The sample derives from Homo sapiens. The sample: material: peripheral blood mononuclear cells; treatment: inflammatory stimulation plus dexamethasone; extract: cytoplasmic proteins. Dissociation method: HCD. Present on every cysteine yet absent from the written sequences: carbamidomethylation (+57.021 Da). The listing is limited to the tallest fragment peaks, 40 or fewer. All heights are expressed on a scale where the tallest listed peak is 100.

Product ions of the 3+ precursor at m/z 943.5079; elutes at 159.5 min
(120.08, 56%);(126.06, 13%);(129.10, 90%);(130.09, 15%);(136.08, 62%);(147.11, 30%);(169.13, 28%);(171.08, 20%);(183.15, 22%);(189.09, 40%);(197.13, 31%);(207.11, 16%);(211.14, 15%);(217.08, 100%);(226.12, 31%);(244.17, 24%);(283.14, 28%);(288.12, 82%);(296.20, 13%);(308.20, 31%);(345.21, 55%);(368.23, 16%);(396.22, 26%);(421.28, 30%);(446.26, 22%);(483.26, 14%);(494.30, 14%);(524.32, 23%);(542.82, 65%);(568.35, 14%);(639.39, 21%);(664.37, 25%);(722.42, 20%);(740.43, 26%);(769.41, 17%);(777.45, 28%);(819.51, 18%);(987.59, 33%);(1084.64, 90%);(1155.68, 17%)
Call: SEAYSPQGLKPVVSTEAPPIIFATPTK (90%)
Modified residues: none | Chemical formula: C130H206N30O40 | Monoisotopic mass: 2827.5008 Da | Precursor neutral mass: 2827.502 Da
Explained peaks:
mz,ion
217.08,b2
129.10,y1-H2O
1084.64,y10
288.12,b3
542.82,y10++
136.08,imm Y
120.08,imm F
345.21,y3
189.09,a2
987.59,y9
226.12,PQ internal
197.13,PV internal
308.20,PPI internal
421.28,PPII internal
147.11,y1
283.14,PQG internal
777.45,y7
169.13,PV-CO internal
396.22,PQGL internal
664.37,y6
524.32,PQGLK internal
183.15,PI-CO internal
446.26,y4
639.39,PPIIFA internal
1155.68,y11
130.09,y1-NH3
211.14,PI internal
494.30,y9++
568.35,PPIIF internal
296.20,PVV internal